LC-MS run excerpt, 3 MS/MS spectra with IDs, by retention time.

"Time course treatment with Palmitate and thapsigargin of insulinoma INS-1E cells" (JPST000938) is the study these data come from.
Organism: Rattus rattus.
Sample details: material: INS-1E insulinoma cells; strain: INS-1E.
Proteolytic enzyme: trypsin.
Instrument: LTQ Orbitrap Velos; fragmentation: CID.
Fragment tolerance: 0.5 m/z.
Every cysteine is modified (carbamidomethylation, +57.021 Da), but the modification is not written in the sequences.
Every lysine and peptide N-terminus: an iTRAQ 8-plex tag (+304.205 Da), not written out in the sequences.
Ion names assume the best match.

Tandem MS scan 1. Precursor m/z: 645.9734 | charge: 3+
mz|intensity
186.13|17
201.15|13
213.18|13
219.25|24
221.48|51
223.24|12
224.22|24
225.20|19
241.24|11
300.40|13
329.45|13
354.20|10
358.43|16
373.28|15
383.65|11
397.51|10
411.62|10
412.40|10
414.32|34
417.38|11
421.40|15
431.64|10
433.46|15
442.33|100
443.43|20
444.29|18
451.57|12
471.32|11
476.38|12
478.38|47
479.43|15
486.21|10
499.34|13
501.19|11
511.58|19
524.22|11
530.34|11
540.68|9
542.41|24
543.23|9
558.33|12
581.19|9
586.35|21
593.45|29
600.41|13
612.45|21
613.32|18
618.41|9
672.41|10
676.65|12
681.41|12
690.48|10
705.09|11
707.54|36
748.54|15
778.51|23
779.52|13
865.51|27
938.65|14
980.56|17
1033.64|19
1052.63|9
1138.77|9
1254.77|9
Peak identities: b1^2 = 221.48; a1 = 414.32; y3 = 421.40; y8^2 = 433.46; b1 = 442.33; y4 = 478.38; y4 13C = 479.43; b3 = 586.35; y5 = 593.45; b11^2 = 672.41; y6 = 707.54; y7 = 778.51; y7 13C = 779.52; y8 = 865.51; y9 = 980.56
Top hit: HSGPN(deam)SADSANDGFVR
Conf.: 0.90
Theoretical neutral mass: 1934.9025 Da; Error: -2.1 ppm; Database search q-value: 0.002; Protein: Heterogeneous nuclear ribonucleoprotein F (Hnrnpf, Q794E4); Protein positions: 99-114; Order taken from the database: S2-G3, P4-A7, F14-R16

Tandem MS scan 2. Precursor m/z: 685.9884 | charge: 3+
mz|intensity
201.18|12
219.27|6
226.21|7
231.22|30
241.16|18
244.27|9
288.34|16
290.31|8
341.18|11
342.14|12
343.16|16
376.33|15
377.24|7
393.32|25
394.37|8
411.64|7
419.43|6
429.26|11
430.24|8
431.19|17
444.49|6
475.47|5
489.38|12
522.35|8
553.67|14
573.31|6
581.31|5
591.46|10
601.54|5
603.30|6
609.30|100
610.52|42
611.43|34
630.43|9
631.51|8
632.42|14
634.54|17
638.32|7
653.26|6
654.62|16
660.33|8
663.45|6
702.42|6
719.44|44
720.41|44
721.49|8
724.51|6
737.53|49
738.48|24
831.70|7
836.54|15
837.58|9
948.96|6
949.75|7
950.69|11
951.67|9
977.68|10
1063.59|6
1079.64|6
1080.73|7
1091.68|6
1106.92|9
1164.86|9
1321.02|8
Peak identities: b1^2 = 231.22; y2-NH3 = 376.33; y2 = 393.32; y2 13C = 394.37; b5^2 = 489.38; y3 = 522.35; y4-H2O = 591.46; y4 = 609.30; b3-NH3 = 702.42; b3 = 719.44; y5-NH3 = 720.41; y5-NH3 13C = 721.49; b9^2 = 724.51; y5 = 737.53; y5 13C = 738.48; y6 = 836.54; y6 13C = 837.58; y7 = 950.69; b5 = 977.68; y8 = 1079.64
Top hit: REEEEENVQSEW(diox)R
Conf.: 0.90
Theoretical neutral mass: 2054.9448 Da; Error: -0.7 ppm; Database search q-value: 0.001; Protein: Supervillin (Svil, A0A8I6GFU3); Protein positions: 1908-1920; Order taken from the database: W12-R13

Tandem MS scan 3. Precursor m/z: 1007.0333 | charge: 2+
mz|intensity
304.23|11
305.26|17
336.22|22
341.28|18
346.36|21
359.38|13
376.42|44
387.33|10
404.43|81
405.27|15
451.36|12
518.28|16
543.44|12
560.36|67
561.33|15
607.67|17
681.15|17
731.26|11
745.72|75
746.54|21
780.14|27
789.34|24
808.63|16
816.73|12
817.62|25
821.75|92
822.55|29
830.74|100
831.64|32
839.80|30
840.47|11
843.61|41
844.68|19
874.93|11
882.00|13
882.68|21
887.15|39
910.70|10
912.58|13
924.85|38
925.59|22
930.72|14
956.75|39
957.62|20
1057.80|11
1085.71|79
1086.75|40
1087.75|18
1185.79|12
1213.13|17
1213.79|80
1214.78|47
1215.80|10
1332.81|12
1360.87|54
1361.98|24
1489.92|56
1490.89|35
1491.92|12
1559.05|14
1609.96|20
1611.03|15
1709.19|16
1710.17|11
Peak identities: y3 = 336.22; a1 = 376.42; b1 = 404.43; b1 13C = 405.27; b2-NH3 = 543.44; b2 = 560.36; b2 13C = 561.33; b8^2 = 607.67; b9^2 = 681.15; b10^2 = 745.72; b5 = 843.61; b5 13C = 844.68; b14^2 = 924.85; b6 = 956.75; b6 13C = 957.62; b7 = 1085.71; b7 13C = 1086.75; a8 = 1185.79; b8 = 1213.79; b8 13C = 1214.78; b9 = 1360.87; b9 13C = 1361.98; b10 = 1489.92; b10 13C = 1490.89; y14 = 1609.96; y14 13C = 1611.03
Top hit: VRPGELEQFESTIGF
Conf.: 0.99
Theoretical neutral mass: 2012.0522 Da; Error: -0.1 ppm; Protein: Erythrocyte membrane protein band 4.1-like 2 (Epb41l2, A0A0G2K162); Protein positions: 454-468; Order taken from the database: P3-E5, S11-T12, I13-G14